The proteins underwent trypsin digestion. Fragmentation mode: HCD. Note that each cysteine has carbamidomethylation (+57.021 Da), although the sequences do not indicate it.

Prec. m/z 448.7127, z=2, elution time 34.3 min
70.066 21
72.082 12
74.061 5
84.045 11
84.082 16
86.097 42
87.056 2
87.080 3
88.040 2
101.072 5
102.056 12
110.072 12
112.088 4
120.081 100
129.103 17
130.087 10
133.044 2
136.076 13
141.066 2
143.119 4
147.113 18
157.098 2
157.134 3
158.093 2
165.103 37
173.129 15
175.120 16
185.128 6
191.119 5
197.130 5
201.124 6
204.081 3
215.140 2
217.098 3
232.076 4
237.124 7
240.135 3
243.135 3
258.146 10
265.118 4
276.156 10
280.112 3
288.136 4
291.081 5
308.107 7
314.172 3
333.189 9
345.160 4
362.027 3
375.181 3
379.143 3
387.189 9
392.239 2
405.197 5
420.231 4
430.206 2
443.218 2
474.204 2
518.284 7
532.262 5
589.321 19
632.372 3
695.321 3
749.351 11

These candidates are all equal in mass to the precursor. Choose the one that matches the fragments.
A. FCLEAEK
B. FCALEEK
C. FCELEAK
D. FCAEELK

It is B, FCALEEK. b and y ions matched in the spectrum: 6 for A, 9 for B, 5 for C and 7 for D.

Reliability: firm, 99%
Ions assigned: imm. F 120.081, imm. L/I 86.097, y5 589.321, y1 147.113, y1-H2O 129.103, imm. K-NH3 84.082, imm. E 102.056, imm. E-H2O 84.045, y6 749.351, y1-NH3 130.087, y2 276.156, y2-H2O 258.146, y3-H2O 387.189, b2 308.107, y4 518.284, int(AL) 185.128, y3 405.197, int(CAL) 345.160, int(CA) 232.076, a2 280.112, int(AL-CO) 157.134, int(ALE) 314.172, b3 379.143, int(LE) 243.135, y6²⁺ 375.181, int(CA-CO) 204.081, imm. C(cam) 133.044, int(CALE) 474.204, int(ALEE) 443.218, int(LE-CO) 215.140